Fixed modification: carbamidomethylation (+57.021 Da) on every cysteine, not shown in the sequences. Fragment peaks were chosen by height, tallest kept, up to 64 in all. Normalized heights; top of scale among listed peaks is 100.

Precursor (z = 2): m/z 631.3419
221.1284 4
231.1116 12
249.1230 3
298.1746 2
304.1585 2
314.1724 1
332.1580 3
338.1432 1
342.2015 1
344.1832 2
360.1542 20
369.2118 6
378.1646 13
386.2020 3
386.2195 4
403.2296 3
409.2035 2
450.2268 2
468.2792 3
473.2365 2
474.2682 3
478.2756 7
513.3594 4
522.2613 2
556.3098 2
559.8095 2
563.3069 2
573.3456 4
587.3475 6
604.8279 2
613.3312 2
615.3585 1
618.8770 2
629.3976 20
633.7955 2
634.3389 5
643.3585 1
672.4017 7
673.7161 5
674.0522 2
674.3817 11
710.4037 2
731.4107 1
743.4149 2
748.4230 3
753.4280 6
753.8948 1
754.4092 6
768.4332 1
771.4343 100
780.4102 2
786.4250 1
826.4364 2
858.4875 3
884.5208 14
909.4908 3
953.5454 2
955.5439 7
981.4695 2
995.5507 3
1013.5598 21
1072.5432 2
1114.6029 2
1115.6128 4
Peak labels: 221.1284 is a(2), 231.1116 is b(2)-H2O, 249.1230 is b(2), 298.1746 is int LPS, 304.1585 is y(2), 344.1832 is int TEL, 360.1542 is b(3)-H2O, 369.2118 is int PSIA, 378.1646 is b(3), 386.2020 is y(3)-NH3, 386.2195 is y(7)++, 403.2296 is y(3), 468.2792 is int PSIAV, 473.2365 is b(4)-H2O, 474.2682 is y(4), 587.3475 is y(5), 674.3817 is y(6), 753.4280 is y(7)-H2O, 754.4092 is y(7)-NH3, 771.4343 is y(7), 884.5208 is y(8), 995.5507 is y(9)-H2O, 1013.5598 is y(9), 1114.6029 is y(10)
Shortlist:
1) FTELPSIAVER (99%)
Modifications: none
Formula: C57H92N14O18
Monoisotopic mass: 1260.6714 Da
Share of listed intensity explained: 68%
Cleavages seen: 9 of 10
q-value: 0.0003
Precursor neutral mass: 1260.669 Da

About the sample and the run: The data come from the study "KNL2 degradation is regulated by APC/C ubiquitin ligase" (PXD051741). Taxon: Arabidopsis thaliana. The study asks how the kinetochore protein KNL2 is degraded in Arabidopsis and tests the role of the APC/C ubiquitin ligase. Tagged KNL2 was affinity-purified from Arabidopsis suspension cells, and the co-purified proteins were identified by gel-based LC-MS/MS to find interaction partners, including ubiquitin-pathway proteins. Sample details: extract: IgG bead affinity purification, in-gel tryptic digest. Digest: trypsin. Which instrument? maXis.